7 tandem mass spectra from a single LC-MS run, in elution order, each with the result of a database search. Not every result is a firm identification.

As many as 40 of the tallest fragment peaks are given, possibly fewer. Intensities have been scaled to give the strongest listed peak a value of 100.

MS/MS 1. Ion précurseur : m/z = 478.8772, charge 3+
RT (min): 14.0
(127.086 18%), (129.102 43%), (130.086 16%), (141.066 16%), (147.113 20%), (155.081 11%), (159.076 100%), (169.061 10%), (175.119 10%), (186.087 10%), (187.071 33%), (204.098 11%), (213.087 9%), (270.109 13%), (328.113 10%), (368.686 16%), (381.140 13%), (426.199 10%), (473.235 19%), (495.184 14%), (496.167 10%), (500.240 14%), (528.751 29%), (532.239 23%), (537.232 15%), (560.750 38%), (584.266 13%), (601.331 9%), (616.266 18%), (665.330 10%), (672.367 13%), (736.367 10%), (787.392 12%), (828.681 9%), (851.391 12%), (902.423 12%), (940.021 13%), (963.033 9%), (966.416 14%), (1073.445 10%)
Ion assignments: y1 +K = 147.113 | y4 +M(ox)NE = 537.232 | y5 +K = 665.330 | y6 +A = 736.367 | y6^2+ = 368.686 | y7 +D = 851.391 | y7^2+ = 426.199 | y8 +D = 966.416 | y9^2+ +P = 532.239 | y10^2+ +G = 560.750 | b2 +DA = 187.071 | y1-H2O = 129.102 | y1-NH3 = 130.086 | y4-CH4SO = 473.235 | y5-CH4SO = 601.331 | y6-CH4SO = 672.367 | y7-CH4SO = 787.392 | y8-CH4SO = 902.423 | y9-CH4SO^2+ = 500.240 | y10-CH4SO^2+ = 528.751 | y11-NH3^2+ = 616.266 | b2-H2O = 169.061 | a2 = 159.076 | internal-GP-CO = 127.086 | internal-GP = 155.081 | internal-QG = 186.087 | internal-PD = 213.087 | internal-GPD = 270.109 | internal-PDD = 328.113
Candidates:
* DAQGPDDAKM(ox)NEK [99%]
Mass error: +0.3 ppm
Matched intensity: 82%
Cleavages seen: 9 of 12
From protein: Sister chromatid cohesion protein PDS5 homolog B (PDS5B, Q9NTI5)
Measured neutral mass: 1433.610 Da

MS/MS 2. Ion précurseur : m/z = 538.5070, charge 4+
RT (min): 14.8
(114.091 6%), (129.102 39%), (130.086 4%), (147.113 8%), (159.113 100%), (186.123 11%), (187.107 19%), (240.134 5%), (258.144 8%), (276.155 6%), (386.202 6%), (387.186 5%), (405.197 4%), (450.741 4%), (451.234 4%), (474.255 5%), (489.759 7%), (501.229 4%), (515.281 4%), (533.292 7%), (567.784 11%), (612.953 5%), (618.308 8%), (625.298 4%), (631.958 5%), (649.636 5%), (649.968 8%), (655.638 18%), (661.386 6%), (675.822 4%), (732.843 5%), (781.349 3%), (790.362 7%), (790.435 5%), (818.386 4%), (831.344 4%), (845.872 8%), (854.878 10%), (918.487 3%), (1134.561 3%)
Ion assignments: y1 +K = 147.113 | y2 +E = 276.155 | y3 +E = 405.197 | y4 +K = 533.292 | y5 +K = 661.386 | y6 +E = 790.435 | y7 +Q = 918.487 | y9 +TD = 1134.561 | y9^2+ = 567.784 | y10^2+ +D = 625.298 | y11^2+ +T = 675.822 | y12^2+ +N = 732.843 | y13^2+ +D = 790.362 | y14^2+ +E = 854.878 | y15^3+ +K = 612.953 | y16^3+ +G = 631.958 | y17^3+ +A = 655.638 | b2 +SV = 187.107 | b3 +A = 258.144 | y1-H2O = 129.102 | y1-NH3 = 130.086 | y3-H2O = 387.186 | y4-H2O = 515.281 | y7-H2O^2+ = 450.741 | y7-NH3^2+ = 451.234 | y13-H2O^2+ = 781.349 | y14-H2O^2+ = 845.872 | b3-H2O = 240.134 | a2 = 159.113 | internal-GK = 186.123 | internal-QEK = 386.202 | internal-DQEK = 501.229
Candidates:
* SVAGKEDNTDTDQEKKEEK [99%]
Mass error: +0.6 ppm
Matched intensity: 88%
Cleavages seen: 16 of 18
From protein: Kinesin-like protein KIF21A (KIF21A, Q7Z4S6)
Measured neutral mass: 2149.999 Da

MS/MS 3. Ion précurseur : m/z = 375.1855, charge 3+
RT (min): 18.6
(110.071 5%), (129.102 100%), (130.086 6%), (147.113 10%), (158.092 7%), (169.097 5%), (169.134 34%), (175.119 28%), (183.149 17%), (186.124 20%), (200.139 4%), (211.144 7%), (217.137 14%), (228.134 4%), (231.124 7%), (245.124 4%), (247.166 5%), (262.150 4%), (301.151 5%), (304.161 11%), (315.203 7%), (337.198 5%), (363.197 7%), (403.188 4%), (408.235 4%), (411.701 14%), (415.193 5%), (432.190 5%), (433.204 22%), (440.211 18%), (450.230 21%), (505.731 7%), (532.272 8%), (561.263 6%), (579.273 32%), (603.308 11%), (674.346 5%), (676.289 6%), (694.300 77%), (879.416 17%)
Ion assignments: y1 +R = 175.119 | y2 +S = 262.150 | y3 +T = 363.197 | y4 +S = 450.230 | y5 +E = 579.273 | y6 +D = 694.300 | y7^2+ +K = 411.701 | y8 +G = 879.416 | y8^2+ = 440.211 | y9^2+ +M = 505.731 | y1-NH3 = 158.092 | y2-NH3 = 245.124 | y4-NH3 = 433.204 | y5-H2O = 561.263 | y6-H2O = 676.289 | y7-NH3^2+ = 403.188 | a2 = 217.137 | internal-GK = 186.124 | internal-GKD = 301.151 | internal-MGKD = 432.190
Candidates:
* LMGKDESTSR [99%]
Mass error: +0.7 ppm
Matched intensity: 55%
Cleavages seen: 9 of 9
From protein: Rho guanine nucleotide exchange factor 18 (ARHGEF18, Q6ZSZ5)
Measured neutral mass: 1122.535 Da

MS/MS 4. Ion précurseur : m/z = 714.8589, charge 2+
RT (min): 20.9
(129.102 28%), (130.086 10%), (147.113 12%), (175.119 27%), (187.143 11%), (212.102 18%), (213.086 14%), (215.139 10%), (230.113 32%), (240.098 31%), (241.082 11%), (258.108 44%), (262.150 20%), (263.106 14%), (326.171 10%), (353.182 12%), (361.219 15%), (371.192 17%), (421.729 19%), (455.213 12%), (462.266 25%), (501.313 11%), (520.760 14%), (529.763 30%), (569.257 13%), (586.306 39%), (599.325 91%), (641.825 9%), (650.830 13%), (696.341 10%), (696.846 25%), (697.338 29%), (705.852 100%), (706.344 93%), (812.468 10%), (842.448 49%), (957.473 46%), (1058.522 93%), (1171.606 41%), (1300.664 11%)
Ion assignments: y1 +R = 175.119 | y2 +S = 262.150 | y3 +V = 361.219 | y4 +T = 462.266 | y5 +H = 599.325 | y7 +KD = 842.448 | y7^2+ = 421.729 | y8 +D = 957.473 | y9 +T = 1058.522 | y9^2+ = 529.763 | y10 +I = 1171.606 | y10^2+ = 586.306 | y11^2+ +E = 650.830 | b2 +QE = 258.108 | b3 +I = 371.192 | y6-H2O = 696.341 | y9-H2O^2+ = 520.760 | y11-H2O^2+ = 641.825 | b2-H2O = 240.098 | b2-NH3 = 241.082 | b3-H2O = 353.182 | b4-NH3 = 455.213 | b5-H2O = 569.257 | a2 = 230.113 | precursor-H2O^2+ = 705.852 | precursor-NH3^2+ = 706.344 | internal-IT-CO = 187.143 | internal-IT = 215.139
Candidates:
* QEITDKDHTVSR [99%]
Mass error: +1.9 ppm
Matched intensity: 83%
Cleavages seen: 10 of 11
From protein: Rho-associated protein kinase 1 (ROCK1, Q13464)
Measured neutral mass: 1427.703 Da

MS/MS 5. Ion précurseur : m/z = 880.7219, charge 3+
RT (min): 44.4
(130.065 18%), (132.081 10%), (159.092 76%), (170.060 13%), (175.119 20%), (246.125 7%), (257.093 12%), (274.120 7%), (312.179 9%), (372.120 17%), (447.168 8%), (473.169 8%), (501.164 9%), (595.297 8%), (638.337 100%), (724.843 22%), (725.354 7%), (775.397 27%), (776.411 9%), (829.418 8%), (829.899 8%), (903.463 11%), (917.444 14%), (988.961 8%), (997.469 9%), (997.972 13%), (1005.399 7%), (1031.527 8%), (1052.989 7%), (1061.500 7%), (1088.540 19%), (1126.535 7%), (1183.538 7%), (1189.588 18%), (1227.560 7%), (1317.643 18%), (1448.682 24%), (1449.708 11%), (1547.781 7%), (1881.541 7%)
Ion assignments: y1 +R = 175.119 | y2 +H = 312.179 | y5 +PQT = 638.337 | y6 +H = 775.397 | y7 +Q = 903.463 | y8 +Q = 1031.527 | y9 +G = 1088.540 | y10 +T = 1189.588 | y10^2+ = 595.297 | y11 +Q = 1317.643 | y12 +M = 1448.682 | y12^2+ = 724.843 | y13 +V = 1547.781 | y16^2+ +ASQ = 917.444 | y17^2+ +C(cam) = 997.469 | y18^2+ +Q = 1061.500 | y20^2+ +DE = 1183.538 | b2 +WS = 274.120 | y14-H2O^2+ = 829.418 | y14-NH3^2+ = 829.899 | y17-NH3^2+ = 988.961 | y18-NH3^2+ = 1052.989 | a2 = 246.125 | internal-QC(cam)AS = 447.168 | W immonium = 159.092 | y17^2+ M+1 = 997.972
Candidates:
* WSDEQC(cam)ASQVMQTGQQHPQTHR selected as M+1 [90%]
Matched intensity: 77%
Cleavages seen: 15 of 21
From protein: Dedicator of cytokinesis protein 2 (DOCK2, Q92608)
Measured neutral mass: 2639.144 Da (M+1 peak)

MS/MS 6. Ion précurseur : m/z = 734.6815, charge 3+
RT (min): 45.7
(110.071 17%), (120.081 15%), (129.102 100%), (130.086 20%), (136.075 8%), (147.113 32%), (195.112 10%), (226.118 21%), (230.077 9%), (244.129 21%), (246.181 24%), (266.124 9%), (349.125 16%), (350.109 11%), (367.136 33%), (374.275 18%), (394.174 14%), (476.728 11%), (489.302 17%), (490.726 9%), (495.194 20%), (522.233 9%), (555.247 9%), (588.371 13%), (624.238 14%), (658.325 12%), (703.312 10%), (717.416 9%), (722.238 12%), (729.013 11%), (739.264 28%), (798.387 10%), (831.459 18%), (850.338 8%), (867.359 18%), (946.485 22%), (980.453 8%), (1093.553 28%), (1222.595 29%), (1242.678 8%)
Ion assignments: y1 +K = 147.113 | y2 +V = 246.181 | y3 +K = 374.275 | y4 +D = 489.302 | y5 +V = 588.371 | y6 +E = 717.416 | y7 +N = 831.459 | y8 +D = 946.485 | y9 +F = 1093.553 | y10 +E = 1222.595 | y16^3+ = 658.325 | b2 +NN(deam) = 230.077 | b3 +H = 367.136 | b4 +Q = 495.194 | b5 +E = 624.238 | b6 +D = 739.264 | b7 +K = 867.359 | b8^2+ +I = 490.726 | b9^2+ +E = 555.247 | y1-H2O = 129.102 | y1-NH3 = 130.086 | b3-H2O = 349.125 | b3-NH3 = 350.109 | b6-NH3 = 722.238 | b7-NH3 = 850.338 | precursor-NH3^3+ = 729.013 | internal-DK = 244.129 | internal-HQ = 266.124 | H immonium = 110.071 | F immonium = 120.081
Candidates:
* NN(deam)HQEDKIEFDNEVDKVK [55%]
* N(deam)NHQEDKIEFDNEVDKVK [45%]
The doubt is over which residue is modified.
From protein: Receptor-type tyrosine-protein phosphatase C (PTPRC, P08575)
Measured neutral mass: 2201.023 Da

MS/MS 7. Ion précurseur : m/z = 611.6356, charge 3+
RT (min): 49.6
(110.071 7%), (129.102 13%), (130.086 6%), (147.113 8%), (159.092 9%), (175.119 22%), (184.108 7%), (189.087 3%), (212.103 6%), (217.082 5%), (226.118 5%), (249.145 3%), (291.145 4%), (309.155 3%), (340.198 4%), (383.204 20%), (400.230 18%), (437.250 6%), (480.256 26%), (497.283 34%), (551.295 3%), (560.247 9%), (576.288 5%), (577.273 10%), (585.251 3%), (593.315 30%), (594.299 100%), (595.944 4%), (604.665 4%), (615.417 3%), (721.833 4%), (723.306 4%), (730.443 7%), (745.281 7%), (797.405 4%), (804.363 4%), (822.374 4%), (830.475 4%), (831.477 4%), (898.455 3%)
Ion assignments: y1 +R = 175.119 | y3 +PQ = 400.230 | y4 +P = 497.283 | y4^2+ = 249.145 | y6 +WN = 797.405 | y7 +T = 898.455 | b7 = 723.306 | b8 +V = 822.374 | y3-NH3 = 383.204 | y4-NH3 = 480.256 | y5-NH3 = 594.299 | b8-H2O = 804.363 | internal-NP-CO = 184.108 | internal-NP = 212.103 | internal-PQ = 226.118 | internal-NPP = 309.155 | H immonium = 110.071 | W immonium = 159.092
Candidates:
* (ac)-SEAAHQGVITWNPPQR [90%]
Mass error: -6.3 ppm
Matched intensity: 66%
Cleavages seen: 7 of 15
From protein: Receptor-type tyrosine-protein phosphatase C (PTPRC, P08575)
Measured neutral mass: 1831.885 Da

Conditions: Organism(s): Homo sapiens. The sample: clinical group: histologically normal; time: adult; material: CD8+ T cells; extract: SDS-PAGE gel protein fractionation; method: gel fractionation, LTQ Orbitrap Elite; fraction: 05. Digested with trypsin. The fragments were produced by HCD.